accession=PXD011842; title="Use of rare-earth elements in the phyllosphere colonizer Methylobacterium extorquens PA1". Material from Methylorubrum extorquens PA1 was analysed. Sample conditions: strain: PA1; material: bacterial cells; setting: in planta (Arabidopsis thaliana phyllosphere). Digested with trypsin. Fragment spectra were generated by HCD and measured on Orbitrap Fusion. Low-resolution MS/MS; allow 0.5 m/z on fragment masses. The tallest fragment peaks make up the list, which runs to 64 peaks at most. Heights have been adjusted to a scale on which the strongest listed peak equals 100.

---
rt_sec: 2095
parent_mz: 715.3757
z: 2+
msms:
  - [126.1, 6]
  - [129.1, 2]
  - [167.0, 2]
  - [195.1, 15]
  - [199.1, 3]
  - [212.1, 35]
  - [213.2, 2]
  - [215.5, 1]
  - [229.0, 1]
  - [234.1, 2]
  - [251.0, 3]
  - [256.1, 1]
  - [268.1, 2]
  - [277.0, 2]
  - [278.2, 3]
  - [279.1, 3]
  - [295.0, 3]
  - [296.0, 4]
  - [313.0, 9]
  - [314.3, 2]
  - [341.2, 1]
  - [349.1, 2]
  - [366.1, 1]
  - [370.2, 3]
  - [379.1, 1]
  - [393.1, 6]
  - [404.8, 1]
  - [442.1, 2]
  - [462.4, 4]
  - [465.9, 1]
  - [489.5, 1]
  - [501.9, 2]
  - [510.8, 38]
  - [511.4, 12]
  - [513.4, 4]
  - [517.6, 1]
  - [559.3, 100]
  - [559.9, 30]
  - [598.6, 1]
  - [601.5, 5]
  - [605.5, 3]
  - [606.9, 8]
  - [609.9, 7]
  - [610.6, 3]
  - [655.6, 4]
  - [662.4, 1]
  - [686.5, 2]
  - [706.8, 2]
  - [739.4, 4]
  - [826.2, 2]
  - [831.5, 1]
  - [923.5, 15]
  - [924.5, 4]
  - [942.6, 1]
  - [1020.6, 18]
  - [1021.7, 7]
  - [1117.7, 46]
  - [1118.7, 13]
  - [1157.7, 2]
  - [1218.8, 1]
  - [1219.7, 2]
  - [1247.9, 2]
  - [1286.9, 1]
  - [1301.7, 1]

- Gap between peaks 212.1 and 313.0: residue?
  For a gap of 100.9, the match is threonine (T), with residue mass 101.0.

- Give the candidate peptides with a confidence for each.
  NPTPPPSPEAPVAR 99%

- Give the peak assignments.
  {"442.1": "y4", "513.4": "y5", "739.4": "y7", "370.2": "y7(2+)", "923.5": "y9", "462.4": "y9(2+)", "1020.6": "y10", "510.8": "y10(2+)", "1117.7": "y11", "559.3": "y11(2+)", "609.9": "y12(2+)", "212.1": "b2", "313.0": "b3", "195.1": "b2-NH3", "295.0": "b3-H2O", "296.0": "b3-NH3", "393.1": "b4-NH3", "924.5": "y9 M+1", "1021.7": "y10 M+1", "1118.7": "y11 M+1"}

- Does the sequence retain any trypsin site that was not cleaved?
  None present.